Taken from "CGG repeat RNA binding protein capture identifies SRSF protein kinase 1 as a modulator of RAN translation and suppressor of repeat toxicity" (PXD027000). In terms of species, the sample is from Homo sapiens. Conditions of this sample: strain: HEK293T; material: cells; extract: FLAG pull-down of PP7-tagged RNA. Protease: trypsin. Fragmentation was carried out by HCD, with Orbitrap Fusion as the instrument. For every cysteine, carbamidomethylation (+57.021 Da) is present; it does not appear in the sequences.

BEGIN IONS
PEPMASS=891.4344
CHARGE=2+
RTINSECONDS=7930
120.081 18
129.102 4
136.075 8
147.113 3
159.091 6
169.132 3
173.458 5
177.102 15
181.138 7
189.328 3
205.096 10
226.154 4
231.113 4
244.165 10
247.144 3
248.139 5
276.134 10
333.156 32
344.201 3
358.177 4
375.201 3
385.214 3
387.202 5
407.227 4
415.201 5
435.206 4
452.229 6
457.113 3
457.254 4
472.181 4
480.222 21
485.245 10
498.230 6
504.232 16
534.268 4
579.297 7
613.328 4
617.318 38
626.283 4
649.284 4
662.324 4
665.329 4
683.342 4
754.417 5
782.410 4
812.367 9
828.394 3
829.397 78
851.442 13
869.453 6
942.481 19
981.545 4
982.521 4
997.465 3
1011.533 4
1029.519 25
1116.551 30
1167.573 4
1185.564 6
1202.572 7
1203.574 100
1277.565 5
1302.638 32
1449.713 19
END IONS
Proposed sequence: GFQFVSSSLPDICYR[Label:13C(6)]
Conf.: 99%
Monoisotopic mass: 1780.8550 Da | Intensity explained: 74% | Cleavages seen: 12 of 14 | Order not shown by the fragments: G1-F2, P10-D11
Assigned peaks: y1 at 181.138, y2 at 344.201, y3 at 504.232, y4 at 617.318, y6 at 829.397, y7 at 942.481, y8 at 1029.519, y9 at 1116.551, y10 at 1203.574, y11 at 1302.638, y12 at 1449.713, b2 at 205.096, b3 at 333.156, b4 at 480.222, b5 at 579.297, y6-17 at 812.367, y10-18 at 1185.564, a2 at 177.102, a4 at 452.229, FV internal at 247.144, FQ-28 internal at 248.139, FQ internal at 276.134, QFV internal at 375.201, Imm-F at 120.081, Imm-Y at 136.075